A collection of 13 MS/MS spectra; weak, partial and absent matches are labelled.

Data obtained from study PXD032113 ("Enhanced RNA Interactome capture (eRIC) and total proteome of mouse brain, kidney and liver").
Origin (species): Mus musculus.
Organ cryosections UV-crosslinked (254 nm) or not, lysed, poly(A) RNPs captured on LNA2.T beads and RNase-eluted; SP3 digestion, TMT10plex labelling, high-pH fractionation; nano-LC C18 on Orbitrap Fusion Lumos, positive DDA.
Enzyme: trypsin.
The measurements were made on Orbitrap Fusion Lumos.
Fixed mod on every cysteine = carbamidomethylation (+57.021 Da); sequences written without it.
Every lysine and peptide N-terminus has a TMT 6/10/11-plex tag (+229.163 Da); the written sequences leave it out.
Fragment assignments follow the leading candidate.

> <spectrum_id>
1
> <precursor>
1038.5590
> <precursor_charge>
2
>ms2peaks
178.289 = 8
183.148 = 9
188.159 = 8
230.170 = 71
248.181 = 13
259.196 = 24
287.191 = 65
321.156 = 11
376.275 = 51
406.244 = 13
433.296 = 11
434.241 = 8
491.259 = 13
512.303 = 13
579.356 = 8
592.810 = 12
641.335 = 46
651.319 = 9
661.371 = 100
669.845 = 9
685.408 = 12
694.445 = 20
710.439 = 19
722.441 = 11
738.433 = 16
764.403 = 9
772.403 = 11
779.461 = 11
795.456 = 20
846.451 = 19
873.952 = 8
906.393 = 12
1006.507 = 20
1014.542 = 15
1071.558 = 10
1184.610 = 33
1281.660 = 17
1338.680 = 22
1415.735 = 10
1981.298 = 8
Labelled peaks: 376.275 (y1), 661.371 (y4), 846.451 (y6), 1014.542 (y8), 1071.558 (y9), 1184.610 (y10), 592.810 (y10++), 1281.660 (y11), 641.335 (y11++), 1338.680 (y12), 669.845 (y12++), 287.191 (b1), 512.303 (b4), 738.433 (b6), 795.456 (b7), 1415.735 (b14), 772.403 (y5-NH3), 259.196 (a1), 710.439 (a6), 230.170 (cleaved tag)
Peptide: GPAGP(+15.99)IGPP(+15.99)GPAGQP(+15.99)GDK 0.70
Precursor neutral mass: 2075.103 Da

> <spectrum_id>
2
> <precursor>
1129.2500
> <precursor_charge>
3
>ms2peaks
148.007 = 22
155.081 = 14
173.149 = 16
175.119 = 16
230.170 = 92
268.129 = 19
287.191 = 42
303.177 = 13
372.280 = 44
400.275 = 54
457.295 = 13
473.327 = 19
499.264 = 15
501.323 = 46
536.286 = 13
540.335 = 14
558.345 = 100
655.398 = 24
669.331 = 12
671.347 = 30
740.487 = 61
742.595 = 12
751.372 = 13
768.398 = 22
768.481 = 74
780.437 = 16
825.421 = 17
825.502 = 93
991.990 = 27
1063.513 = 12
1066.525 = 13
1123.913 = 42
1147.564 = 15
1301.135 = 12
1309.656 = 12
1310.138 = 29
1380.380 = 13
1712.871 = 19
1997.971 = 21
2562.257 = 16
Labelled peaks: -
Peptide: unidentified
Precursor neutral mass: 3384.728 Da

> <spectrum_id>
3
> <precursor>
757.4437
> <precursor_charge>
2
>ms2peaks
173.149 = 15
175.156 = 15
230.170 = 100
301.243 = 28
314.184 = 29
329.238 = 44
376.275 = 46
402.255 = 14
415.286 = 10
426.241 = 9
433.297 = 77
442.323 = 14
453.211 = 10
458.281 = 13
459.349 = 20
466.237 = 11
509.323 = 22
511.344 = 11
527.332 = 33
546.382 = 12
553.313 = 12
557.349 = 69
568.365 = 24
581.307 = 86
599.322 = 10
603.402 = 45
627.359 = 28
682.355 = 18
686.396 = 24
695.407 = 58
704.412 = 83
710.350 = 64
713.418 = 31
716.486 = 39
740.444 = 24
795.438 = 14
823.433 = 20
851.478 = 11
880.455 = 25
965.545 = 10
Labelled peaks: 376.275 (y1), 329.238 (b1), 442.323 (b2), 581.307 (b3), 710.350 (b4), 823.433 (b5), 301.243 (a1), 553.313 (a3), 682.355 (a4), 795.438 (a5), 230.170 (cleaved tag)
Peptide: VLDELTLTK with an aluminium ion in place of three protons (+23.958 Da); the site is not settled 0.90
Precursor neutral mass: 1512.873 Da

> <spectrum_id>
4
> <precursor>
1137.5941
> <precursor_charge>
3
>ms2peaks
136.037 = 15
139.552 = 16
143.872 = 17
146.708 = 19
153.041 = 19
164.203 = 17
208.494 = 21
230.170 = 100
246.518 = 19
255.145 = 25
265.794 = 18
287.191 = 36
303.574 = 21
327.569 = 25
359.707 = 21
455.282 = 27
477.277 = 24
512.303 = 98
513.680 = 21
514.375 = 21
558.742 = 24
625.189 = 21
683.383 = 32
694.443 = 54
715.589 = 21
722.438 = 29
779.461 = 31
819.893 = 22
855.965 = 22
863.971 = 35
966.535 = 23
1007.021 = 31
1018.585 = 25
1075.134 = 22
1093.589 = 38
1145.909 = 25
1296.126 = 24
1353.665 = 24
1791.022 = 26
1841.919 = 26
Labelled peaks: 683.383 (y7), 966.535 (y10), 1353.665 (y15), 855.965 (y16++), 287.191 (b1), 455.282 (b3), 512.303 (b4), 722.438 (b6), 779.461 (b7), 255.145 (y2-NH3), 694.443 (a6), 230.170 (cleaved tag)
Peptide: GPAGPIGP(+15.99)P(+15.99)GPAGQP(+15.99)GDKGEGGSP(+15.99)GLP(+15.99)GIAGPR 0.20 / GPAGPIGPP(+15.99)GP(+15.99)AGQP(+15.99)GDKGEGGSP(+15.99)GLP(+15.99)GIAGPR 0.15
Precursor neutral mass: 3409.760 Da

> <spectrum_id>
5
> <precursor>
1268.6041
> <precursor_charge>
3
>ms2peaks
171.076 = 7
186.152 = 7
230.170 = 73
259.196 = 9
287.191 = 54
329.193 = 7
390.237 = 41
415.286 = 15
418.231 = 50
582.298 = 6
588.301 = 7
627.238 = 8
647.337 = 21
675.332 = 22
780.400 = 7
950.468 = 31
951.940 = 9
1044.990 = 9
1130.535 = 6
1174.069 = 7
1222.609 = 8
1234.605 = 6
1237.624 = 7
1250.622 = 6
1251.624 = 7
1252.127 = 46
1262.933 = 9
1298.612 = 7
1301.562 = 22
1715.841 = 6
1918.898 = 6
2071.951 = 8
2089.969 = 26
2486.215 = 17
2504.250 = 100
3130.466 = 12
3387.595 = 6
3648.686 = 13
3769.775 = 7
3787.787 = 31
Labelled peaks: 329.193 (y3), 780.400 (y8), 950.468 (y10), 582.298 (y12++), 1250.622 (y13), 1918.898 (y20), 1044.990 (y22++), 1252.127 (y24++), 287.191 (b1), 418.231 (b2), 588.301 (b4), 675.332 (b5), 1301.562 (b12), 1715.841 (b14), 2071.951 (y22-NH3), 2486.215 (y24-NH3), 259.196 (a1), 390.237 (a2), 647.337 (a5), 1262.933 (p-NH3+++), 171.076 (int. P(+15.99)G), 415.286 (int. GK), 230.170 (cleaved tag), 1251.624 (y13 isotope)
Peptide: GMP(+15.99)GSP(+15.99)GGP(+15.99)GNDGKP(+15.99)GP(+15.99)PGSQGESGRP(+15.99)GPP(+15.99)GPSGPR 0.40
Precursor neutral mass: 3802.790 Da

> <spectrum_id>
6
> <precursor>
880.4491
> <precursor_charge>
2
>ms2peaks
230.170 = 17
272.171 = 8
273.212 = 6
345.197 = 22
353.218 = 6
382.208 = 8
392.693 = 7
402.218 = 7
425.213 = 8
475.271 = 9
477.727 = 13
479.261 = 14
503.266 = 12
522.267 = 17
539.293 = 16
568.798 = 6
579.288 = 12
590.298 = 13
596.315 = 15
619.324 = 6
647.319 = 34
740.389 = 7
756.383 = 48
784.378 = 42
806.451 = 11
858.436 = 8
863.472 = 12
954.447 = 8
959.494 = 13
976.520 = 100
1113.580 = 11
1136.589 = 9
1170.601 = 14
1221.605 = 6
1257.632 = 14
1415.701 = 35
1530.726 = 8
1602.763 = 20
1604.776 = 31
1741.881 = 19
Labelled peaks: 272.171 (y2), 539.293 (y5), 596.315 (y6), 806.451 (y8), 863.472 (y9), 976.520 (y10), 1113.580 (y11), 1170.601 (y12), 1257.632 (y13), 1415.701 (y15), 345.197 (b1), 402.218 (b2), 503.266 (b3), 590.298 (b4), 647.319 (b5), 784.378 (b6), 954.447 (b8), 477.727 (b8++), 1221.605 (b11), 425.213 (y4-NH3), 522.267 (y5-NH3), 579.288 (y6-NH3), 959.494 (y10-NH3), 475.271 (a3), 619.324 (a5), 756.383 (a6), 230.170 (cleaved tag)
Peptide: DGTSGHP(+15.99)GPIGPP(+15.99)GPR 0.75
Precursor neutral mass: 1758.884 Da

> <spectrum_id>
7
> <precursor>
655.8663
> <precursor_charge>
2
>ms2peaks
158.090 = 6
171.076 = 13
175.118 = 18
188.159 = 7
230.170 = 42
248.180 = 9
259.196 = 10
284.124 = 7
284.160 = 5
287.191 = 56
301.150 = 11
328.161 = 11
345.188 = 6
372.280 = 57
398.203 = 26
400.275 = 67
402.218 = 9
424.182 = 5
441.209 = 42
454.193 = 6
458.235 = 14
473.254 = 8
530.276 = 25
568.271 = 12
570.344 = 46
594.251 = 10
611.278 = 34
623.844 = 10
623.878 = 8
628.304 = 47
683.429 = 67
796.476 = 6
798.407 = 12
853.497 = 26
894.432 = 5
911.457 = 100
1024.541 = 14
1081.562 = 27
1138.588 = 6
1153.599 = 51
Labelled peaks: 175.118 (y1), 345.188 (y3), 458.235 (y4), 628.304 (y6), 798.407 (y8), 911.457 (y9), 1024.541 (y10), 287.191 (b1), 400.275 (b2), 570.344 (b4), 683.429 (b5), 796.476 (b6), 853.497 (b7), 158.090 (y1-NH3), 328.161 (y3-NH3), 441.209 (y4-NH3), 611.278 (y6-NH3), 894.432 (y9-NH3), 259.196 (a1), 372.280 (a2), 171.076 (int. P(+15.99)G), 284.124 (int. P(+15.99)GP(+15.99)), 284.160 (int. LP(+15.99)G), 454.193 (int. P(+15.99)GP(+15.99)P(+15.99)G), 230.170 (cleaved tag)
Peptide: GLP(+15.99)GLP(+15.99)GP(+15.99)P(+15.99)GR 0.75
Precursor neutral mass: 1309.718 Da

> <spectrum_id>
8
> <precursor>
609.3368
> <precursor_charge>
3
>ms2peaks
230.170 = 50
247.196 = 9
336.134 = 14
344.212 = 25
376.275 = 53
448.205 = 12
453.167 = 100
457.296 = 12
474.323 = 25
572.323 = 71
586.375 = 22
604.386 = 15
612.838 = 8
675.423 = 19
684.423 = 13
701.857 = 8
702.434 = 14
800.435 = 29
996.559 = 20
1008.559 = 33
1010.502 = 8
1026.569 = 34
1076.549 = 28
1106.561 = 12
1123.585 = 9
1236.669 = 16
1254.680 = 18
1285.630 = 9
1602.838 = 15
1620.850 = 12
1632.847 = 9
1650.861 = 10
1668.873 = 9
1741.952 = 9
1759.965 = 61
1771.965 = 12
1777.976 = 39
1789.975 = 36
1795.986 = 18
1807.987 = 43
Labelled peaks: -
Peptide: none found
Precursor neutral mass: 1824.989 Da

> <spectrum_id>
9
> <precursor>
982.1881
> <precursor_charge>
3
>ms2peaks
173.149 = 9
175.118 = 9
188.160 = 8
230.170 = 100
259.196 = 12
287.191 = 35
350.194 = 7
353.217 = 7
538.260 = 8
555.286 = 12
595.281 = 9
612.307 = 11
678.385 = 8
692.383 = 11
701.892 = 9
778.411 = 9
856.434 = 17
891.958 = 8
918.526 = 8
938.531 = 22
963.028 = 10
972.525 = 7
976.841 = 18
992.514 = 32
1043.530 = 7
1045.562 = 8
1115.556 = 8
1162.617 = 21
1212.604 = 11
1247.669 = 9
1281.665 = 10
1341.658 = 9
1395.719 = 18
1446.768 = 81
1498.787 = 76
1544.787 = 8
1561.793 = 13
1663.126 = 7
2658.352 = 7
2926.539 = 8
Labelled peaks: 175.118 (y1), 555.286 (y5), 612.307 (y6), 992.514 (y10), 1162.617 (y12), 1446.768 (y15), 1561.793 (y16), 2658.352 (y26), 287.191 (b1), 856.434 (b8), 692.383 (b11++), 1498.787 (b12), 778.411 (b13++), 538.260 (y5-NH3), 595.281 (y6-NH3), 259.196 (a1), 230.170 (cleaved tag)
Peptide: GPP(+15.99)GSAGSP(+15.99)GKDGLNGLP(+15.99)GPIGP(+15.99)P(+15.99)GPR 0.15 / GPP(+15.99)GSAGSP(+15.99)GKDGLNGLP(+15.99)GPIGPP(+15.99)GP(+15.99)R 0.15
Precursor neutral mass: 2943.542 Da

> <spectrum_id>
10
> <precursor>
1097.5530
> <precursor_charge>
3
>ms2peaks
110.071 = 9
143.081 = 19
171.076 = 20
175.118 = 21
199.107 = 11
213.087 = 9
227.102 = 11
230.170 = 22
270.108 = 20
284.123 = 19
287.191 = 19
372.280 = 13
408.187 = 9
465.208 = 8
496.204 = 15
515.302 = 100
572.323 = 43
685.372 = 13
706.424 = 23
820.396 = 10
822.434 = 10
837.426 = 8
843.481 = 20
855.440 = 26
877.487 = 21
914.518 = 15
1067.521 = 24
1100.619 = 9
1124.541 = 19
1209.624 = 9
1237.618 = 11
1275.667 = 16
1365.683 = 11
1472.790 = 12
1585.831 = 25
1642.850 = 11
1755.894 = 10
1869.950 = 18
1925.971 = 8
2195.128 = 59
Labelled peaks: 175.118 (y1), 706.424 (y6), 843.481 (y7), 914.518 (y8), 1100.619 (y10), 1472.790 (y14), 1585.831 (y15), 1642.850 (y16), 1755.894 (y17), 1925.971 (y19), 287.191 (b1), 515.302 (b3), 572.323 (b4), 685.372 (b5), 855.440 (b7), 1067.521 (b9), 1124.541 (b10), 1237.618 (b11), 1365.683 (b12), 837.426 (b7-H2O), 372.280 (a2), 1209.624 (a11), 143.081 (int. GP(+15.99)-CO), 171.076 (int. GP(+15.99)), 199.107 (int. P(+15.99)P(+15.99)-CO), 213.087 (int. PD), 227.102 (int. P(+15.99)P(+15.99)), 270.108 (int. GPD), 284.123 (int. GP(+15.99)P(+15.99)), 496.204 (int. P(+15.99)P(+15.99)GPD), 110.071 (Imm-H), 230.170 (cleaved tag)
Peptide: GLDGP(+15.99)P(+15.99)GPDGLQGP(+15.99)P(+15.99)GP(+15.99)P(+15.99)GTTSVAHGFLITR 0.75
Precursor neutral mass: 3289.637 Da

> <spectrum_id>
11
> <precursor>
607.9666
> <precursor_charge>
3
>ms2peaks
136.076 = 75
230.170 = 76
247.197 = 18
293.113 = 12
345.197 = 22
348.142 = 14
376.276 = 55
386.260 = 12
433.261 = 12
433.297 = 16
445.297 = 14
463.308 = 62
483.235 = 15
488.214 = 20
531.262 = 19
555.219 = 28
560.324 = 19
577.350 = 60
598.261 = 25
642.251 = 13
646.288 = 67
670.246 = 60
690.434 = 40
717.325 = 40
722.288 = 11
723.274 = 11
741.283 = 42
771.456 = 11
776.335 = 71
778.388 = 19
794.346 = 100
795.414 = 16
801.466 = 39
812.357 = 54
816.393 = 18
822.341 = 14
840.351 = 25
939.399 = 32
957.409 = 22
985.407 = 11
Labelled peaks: 376.276 (y1), 463.308 (y2), 577.350 (y3), 690.434 (y4), 345.197 (b1), 555.219 (b3), 670.246 (b4), 741.283 (b5), 840.351 (b6), 445.297 (y2-H2O), 560.324 (y3-NH3), 801.466 (y5-H2O), 723.274 (b5-H2O), 822.341 (b6-H2O), 985.407 (b7-H2O), 642.251 (a4), 812.357 (a6), 293.113 (int. YE), 136.076 (Imm-Y), 230.170 (cleaved tag)
Peptide: DADDAVYELNSK and an aluminium ion in place of three protons (+23.958 Da), position not fixed by the fragments 0.90
Precursor neutral mass: 1820.878 Da

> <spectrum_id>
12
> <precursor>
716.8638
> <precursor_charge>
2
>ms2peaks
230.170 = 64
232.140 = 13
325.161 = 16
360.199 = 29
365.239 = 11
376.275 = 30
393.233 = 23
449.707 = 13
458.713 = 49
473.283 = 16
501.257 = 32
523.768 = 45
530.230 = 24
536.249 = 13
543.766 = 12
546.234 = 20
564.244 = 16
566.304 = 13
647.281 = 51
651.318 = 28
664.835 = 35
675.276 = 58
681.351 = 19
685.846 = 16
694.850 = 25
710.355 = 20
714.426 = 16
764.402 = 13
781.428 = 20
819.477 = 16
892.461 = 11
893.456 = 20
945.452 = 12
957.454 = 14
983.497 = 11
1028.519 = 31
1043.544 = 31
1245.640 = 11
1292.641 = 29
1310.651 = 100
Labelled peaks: 232.140 (y2), 393.233 (b1), 546.234 (b2), 675.276 (b3), 365.239 (a1), 647.281 (a3), 230.170 (cleaved tag)
Peptide: YEELQITAGR and an aluminium ion in place of three protons (+23.958 Da), position not fixed by the fragments 0.35
Precursor neutral mass: 1431.713 Da

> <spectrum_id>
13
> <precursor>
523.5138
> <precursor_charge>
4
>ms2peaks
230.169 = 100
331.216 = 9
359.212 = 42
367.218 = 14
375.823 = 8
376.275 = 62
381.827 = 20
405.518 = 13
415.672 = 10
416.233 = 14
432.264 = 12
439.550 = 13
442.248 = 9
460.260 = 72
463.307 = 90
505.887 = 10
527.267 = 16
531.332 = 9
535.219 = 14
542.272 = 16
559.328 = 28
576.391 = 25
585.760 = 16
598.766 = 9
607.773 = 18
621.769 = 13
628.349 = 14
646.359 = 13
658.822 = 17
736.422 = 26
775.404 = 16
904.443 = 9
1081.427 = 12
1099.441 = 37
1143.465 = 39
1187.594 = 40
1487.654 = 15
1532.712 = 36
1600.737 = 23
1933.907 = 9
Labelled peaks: -
Peptide: no confident match
Precursor neutral mass: 2090.026 Da